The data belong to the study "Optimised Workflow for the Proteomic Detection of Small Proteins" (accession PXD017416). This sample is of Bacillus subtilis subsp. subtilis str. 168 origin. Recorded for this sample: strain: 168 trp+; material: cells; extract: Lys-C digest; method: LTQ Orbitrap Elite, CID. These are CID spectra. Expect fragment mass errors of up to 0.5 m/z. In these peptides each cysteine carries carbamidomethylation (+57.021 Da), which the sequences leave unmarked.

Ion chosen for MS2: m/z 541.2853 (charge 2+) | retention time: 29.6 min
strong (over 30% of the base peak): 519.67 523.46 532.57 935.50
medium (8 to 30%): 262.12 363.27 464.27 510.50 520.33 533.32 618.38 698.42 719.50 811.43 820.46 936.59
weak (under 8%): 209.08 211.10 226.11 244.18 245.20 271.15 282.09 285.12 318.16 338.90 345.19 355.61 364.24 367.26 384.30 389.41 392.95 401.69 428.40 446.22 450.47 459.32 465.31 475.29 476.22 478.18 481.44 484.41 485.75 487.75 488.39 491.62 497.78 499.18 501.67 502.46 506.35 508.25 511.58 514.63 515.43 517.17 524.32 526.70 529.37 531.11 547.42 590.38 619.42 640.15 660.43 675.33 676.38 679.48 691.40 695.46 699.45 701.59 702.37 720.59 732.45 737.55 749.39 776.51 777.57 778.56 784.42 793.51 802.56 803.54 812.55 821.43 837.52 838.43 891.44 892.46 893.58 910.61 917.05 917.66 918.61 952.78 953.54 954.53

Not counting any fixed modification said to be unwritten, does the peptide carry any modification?
Yes, it bears carbamylation on the N-terminus.

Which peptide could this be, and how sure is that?
(+43.01)-ARIYATTDK (probable, 90%)

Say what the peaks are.
262.12 is y2, 271.15 is b2, 363.27 is y3, 364.24 is y3 isotope, 384.30 is b3, 446.22 is y4-H2O, 464.27 is y4, 465.31 is y4 isotope, 532.57 is precursor-H2O 2+, 547.42 is b4, 590.38 is a5, 618.38 is b5, 619.42 is b5 isotope, 698.42 is y6, 699.45 is y6 isotope, 719.50 is b6, 720.59 is b6 isotope, 793.51 is y7-H2O, 811.43 is y7, 812.55 is y7 isotope, 820.46 is b7, 821.43 is b7 isotope, 935.50 is b8, 936.59 is b8 isotope

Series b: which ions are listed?
b2, b3, b4, b5, b6, b7 and b8.

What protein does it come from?
Glucose-6-phosphate isomerase (pgi, P80860), residues 173 to 181.